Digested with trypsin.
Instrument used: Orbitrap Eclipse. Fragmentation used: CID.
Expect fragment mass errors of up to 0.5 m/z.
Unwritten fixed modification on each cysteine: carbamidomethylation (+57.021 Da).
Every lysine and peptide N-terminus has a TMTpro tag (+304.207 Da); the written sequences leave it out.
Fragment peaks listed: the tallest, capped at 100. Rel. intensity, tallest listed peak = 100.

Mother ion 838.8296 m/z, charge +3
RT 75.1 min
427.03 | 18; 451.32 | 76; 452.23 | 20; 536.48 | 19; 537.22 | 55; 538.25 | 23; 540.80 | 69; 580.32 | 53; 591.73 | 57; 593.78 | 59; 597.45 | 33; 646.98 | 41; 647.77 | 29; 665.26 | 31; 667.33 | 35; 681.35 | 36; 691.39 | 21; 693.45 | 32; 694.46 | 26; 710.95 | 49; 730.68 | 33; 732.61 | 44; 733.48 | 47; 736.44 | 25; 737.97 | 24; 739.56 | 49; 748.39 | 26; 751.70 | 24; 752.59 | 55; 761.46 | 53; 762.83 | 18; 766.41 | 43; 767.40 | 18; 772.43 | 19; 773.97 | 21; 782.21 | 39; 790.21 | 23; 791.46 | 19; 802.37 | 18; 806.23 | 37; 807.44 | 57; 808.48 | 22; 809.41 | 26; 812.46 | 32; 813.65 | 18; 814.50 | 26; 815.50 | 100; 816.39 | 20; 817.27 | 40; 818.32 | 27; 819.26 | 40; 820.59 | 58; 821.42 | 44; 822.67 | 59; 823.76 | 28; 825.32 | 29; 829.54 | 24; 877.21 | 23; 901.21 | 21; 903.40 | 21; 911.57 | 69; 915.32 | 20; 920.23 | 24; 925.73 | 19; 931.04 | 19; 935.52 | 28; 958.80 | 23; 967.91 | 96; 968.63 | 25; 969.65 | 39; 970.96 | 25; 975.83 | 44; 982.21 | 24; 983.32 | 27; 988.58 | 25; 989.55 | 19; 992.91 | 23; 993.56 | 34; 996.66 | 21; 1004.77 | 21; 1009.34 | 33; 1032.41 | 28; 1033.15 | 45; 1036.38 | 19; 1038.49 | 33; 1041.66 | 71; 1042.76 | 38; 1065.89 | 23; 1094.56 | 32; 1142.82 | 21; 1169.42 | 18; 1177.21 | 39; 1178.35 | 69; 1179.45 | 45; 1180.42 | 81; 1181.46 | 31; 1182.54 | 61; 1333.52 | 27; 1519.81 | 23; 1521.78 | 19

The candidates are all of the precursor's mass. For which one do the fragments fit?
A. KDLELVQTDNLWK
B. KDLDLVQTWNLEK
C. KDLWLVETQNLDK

Answer B: KDLDLVQTWNLEK.

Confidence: 0.99
Marked peaks: 451.32 y1, 580.32 y2, 693.45 y3, 807.44 y4, 993.56 y5, 1094.56 y6, 427.03 b2^2, 540.80 b4^2, 597.45 b5^2, 646.98 b6^2, 710.95 b7^2, 1521.78 b8, 761.46 b8^2, 911.57 b10^2, 967.91 b11^2, 1032.41 b12^2, 452.23 y1+i, 808.48 y4+i